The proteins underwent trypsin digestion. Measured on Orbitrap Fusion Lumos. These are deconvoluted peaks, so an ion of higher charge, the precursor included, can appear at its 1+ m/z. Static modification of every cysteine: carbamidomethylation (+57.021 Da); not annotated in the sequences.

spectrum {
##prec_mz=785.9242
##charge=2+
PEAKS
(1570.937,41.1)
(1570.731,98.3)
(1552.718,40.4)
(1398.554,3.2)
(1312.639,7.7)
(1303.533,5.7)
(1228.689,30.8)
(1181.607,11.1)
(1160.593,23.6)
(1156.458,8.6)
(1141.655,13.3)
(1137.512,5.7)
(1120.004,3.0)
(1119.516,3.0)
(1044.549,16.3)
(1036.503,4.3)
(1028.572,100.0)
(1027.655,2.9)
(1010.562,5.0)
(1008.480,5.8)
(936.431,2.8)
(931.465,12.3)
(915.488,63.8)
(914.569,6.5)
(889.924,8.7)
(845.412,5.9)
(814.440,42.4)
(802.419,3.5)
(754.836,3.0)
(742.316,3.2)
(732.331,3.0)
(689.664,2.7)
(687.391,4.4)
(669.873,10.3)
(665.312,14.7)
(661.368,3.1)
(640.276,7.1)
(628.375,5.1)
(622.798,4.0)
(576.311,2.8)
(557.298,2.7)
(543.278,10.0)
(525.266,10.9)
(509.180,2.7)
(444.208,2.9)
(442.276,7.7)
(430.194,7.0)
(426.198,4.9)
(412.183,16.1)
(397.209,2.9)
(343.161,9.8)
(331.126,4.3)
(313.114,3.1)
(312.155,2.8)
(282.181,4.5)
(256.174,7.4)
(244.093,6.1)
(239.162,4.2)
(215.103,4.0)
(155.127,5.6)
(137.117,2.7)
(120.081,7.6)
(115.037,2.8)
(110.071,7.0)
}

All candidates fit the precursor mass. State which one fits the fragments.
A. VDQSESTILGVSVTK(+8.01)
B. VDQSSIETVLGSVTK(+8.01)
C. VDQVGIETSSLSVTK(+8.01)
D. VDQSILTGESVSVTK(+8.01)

Candidate D.

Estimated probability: 99%
Labelled peaks: 155.127: y1, 256.174: y2, 442.276: y4, 628.375: y6, 915.488: y9, 1028.572: y10, 1141.655: y11, 1228.689: y12, 215.103: b2, 343.161: b3, 430.194: b4, 543.278: b5, 137.117: y1-H2O, 1010.562: y10-H2O, 669.873: y13-H2O²⁺, 412.183: b4-H2O, 525.266: b5-H2O, 244.093: DQ internal, 313.114: DQS-H2O internal, 331.126: DQS internal, 444.208: DQSI internal